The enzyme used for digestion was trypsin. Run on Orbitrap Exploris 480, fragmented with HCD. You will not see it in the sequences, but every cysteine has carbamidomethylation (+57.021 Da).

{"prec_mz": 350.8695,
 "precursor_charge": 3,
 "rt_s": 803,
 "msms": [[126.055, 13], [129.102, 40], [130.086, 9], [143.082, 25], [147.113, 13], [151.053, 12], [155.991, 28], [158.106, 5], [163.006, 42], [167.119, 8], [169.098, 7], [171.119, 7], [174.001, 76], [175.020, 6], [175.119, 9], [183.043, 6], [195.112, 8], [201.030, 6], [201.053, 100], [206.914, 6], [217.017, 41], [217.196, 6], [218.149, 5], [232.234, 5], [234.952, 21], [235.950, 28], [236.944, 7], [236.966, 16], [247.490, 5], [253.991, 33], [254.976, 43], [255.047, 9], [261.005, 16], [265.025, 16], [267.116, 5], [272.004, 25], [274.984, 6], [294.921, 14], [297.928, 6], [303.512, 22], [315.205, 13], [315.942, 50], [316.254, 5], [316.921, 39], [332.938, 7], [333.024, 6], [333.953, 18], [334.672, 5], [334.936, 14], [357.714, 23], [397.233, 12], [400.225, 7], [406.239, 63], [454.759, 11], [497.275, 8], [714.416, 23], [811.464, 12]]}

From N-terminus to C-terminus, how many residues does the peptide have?
Length: 11 residues.

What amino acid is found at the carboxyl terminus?
Residue: lysine (K).

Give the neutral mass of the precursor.
1049.587 Da. Working: subtract the proton mass 1.00728 from the m/z, then multiply by 3.

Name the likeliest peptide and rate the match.
  AAPPPSSKPAK - 99%

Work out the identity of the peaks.
y8++ (406.239), y1-H2O (129.102), b2 (143.082), y7 (714.416), y7++ (357.714), y9+++ (303.512), y1 (147.113), y3 (315.205), y8 (811.464), y8-H2O++ (397.233), y9++ (454.759), y1-NH3 (130.086), y2 (218.149), y3++ (158.106)